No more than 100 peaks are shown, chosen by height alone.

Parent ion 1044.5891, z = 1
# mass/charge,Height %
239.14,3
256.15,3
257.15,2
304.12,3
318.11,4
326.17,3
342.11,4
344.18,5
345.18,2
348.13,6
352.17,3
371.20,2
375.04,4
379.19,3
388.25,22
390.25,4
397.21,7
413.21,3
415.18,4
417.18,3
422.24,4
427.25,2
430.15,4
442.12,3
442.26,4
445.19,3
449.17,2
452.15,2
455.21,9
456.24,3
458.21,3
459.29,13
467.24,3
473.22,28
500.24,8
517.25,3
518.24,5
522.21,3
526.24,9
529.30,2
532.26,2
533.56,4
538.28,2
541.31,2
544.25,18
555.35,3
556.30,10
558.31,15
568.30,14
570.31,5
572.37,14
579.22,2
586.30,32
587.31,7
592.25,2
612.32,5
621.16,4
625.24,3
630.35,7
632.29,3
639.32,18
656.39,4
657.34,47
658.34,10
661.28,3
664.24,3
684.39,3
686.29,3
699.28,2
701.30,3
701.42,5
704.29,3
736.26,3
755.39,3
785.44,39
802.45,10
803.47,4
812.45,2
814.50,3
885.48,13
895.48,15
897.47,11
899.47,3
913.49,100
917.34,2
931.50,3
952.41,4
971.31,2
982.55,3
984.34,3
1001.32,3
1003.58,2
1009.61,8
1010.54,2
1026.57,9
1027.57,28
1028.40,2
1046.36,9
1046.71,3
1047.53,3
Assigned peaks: 388.25: y3 +KQI | 459.29: y4 +A | 572.37: y5 +L | 701.42: y6 +E | 814.50: y7 +I | 344.18: b3 +TEI | 473.22: b4 +E | 586.30: b5 +L | 657.34: b6 +A | 785.44: b7 +K | 913.49: b8 +Q | 442.26: y4-NH3 | 555.35: y5-NH3 | 684.39: y6-NH3 | 455.21: b4-H2O | 568.30: b5-H2O | 639.32: b6-H2O | 895.48: b8-H2O | 558.31: a5 | 885.48: a8 | 1026.57: precursor-H2O | 1027.57: precursor-NH3 | 257.15: KQ internal | 427.25: IELA internal | 345.18: b3 isotope | 587.31: b5 isotope | 658.34: b6 isotope
Peptide: TEIELAKQI
Est. probability: 99%
Close rivals: n/a
Formula: C46H81N11O16
Mass error: -4.3 ppm
Bond coverage: 7 of 8
Species: Homo sapiens

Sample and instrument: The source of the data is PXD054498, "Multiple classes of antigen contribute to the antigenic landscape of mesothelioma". Origin (species): Homo sapiens. Sample details: material: pleural effusion cells; clinical group: epithelioid malignant pleural mesothelioma; extract: HLA class I peptides (W6/32 immunoprecipitation). The samples were not digested with a protease. These spectra were measured on Bruker Daltonics timsTOF series.